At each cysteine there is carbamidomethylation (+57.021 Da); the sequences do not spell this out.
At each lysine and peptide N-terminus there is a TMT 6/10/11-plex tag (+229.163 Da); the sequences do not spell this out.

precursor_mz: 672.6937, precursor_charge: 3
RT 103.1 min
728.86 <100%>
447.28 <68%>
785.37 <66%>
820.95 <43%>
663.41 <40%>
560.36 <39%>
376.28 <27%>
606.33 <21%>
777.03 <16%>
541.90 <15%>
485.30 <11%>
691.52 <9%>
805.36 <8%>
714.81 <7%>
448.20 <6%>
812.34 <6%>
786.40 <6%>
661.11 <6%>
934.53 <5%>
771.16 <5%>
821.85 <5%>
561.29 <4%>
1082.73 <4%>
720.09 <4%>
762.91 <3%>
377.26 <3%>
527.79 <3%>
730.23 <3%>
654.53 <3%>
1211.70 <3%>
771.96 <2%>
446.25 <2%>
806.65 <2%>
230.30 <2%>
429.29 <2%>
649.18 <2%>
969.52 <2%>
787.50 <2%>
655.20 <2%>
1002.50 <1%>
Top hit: HVMEENIENMLAK (99%)
Mods: only the fixed ones
Calculated monoisotopic mass: 2015.0586 Da
Backbone bonds with an ion: 7 of 12
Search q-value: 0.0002
Fragment assignments: 376.28 is y1, 377.26 is y1 13C, 429.29 is y2-H2O, 447.28 is y2, 485.30 is b6²⁺, 541.90 is b7²⁺, 560.36 is y3, 561.29 is y3 13C, 606.33 is b8²⁺, 654.53 is b9-H2O²⁺, 663.41 is b9²⁺, 691.52 is y4, 728.86 is b10²⁺, 785.37 is b11²⁺, 805.36 is y5, 820.95 is b12²⁺, 934.53 is y6, 969.52 is b6, 1082.73 is b7, 1211.70 is b8

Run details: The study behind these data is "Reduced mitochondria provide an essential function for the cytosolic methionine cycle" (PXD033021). Sample from Paratrimastix pyriformis. Proteins were proteolysed with trypsin. How were the spectra acquired? On Orbitrap Fusion, using CID. Fragment tolerance: 0.5 m/z.